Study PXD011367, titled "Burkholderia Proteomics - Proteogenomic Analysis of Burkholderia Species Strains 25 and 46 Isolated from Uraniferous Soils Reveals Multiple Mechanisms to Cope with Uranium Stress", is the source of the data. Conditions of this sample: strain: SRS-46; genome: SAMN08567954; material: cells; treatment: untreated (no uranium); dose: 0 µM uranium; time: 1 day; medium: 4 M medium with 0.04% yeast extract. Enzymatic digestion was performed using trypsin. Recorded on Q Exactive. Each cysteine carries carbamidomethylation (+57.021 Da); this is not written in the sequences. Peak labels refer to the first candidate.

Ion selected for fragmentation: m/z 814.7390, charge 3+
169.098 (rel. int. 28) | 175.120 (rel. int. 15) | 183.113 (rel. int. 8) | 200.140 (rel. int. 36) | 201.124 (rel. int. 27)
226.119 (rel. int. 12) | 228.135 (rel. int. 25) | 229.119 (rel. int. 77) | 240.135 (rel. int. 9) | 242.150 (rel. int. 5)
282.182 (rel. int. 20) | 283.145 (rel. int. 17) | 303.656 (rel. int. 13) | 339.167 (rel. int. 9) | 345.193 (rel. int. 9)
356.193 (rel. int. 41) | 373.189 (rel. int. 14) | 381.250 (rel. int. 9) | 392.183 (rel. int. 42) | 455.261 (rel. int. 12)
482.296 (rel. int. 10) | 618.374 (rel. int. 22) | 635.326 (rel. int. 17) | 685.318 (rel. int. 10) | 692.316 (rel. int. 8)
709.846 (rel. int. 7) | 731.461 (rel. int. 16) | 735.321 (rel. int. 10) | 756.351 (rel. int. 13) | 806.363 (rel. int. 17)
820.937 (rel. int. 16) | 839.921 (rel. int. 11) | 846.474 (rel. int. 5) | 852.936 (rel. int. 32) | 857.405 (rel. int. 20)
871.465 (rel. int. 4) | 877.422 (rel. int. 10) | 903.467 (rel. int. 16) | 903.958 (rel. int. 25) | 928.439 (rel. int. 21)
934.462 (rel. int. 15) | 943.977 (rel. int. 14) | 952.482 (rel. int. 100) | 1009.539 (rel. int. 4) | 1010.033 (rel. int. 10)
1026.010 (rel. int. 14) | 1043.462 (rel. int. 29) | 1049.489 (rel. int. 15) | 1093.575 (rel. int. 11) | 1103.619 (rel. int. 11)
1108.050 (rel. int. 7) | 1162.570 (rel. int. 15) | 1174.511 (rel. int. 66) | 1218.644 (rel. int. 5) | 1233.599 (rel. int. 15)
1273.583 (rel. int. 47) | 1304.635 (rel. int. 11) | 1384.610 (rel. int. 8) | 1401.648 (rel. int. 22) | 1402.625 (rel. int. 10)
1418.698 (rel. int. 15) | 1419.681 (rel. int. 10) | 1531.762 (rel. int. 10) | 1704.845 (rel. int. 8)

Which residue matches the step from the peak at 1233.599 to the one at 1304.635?
Taking the difference yields 71.036, in agreement with alanine (A), residue mass 71.037.

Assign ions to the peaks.
- y1, 175.120
- KA internal, 200.140
- a2, 201.124
- PGA internal, 226.119
- LN internal, 228.135
- b2, 229.119
- FPGA internal, 373.189
- b3, 392.183
- y13++, 709.846
- y6, 735.321
- y7, 806.363
- y15++, 839.921
- y17++, 903.958
- y8, 934.462
- y18-NH3++, 943.977
- y18++, 952.482
- y19++, 1026.010
- y9, 1049.489
- y10, 1162.570
- y11, 1233.599
- y12, 1304.635
- y13-NH3, 1401.648
- y13, 1418.698
- y14, 1531.762

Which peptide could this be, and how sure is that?
VEYFPGAFLNAAIDKASTENER
Chance of being right: 0.99
Alternative assignments: n/a

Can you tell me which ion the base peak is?
The ion y18++ accounts for m/z 952.482: the last 18 residues (PGAFLNAAIDKASTENER), charge 2+.

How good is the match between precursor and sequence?
By calculation the m/z is 814.7360, which means an error of +3.6 ppm.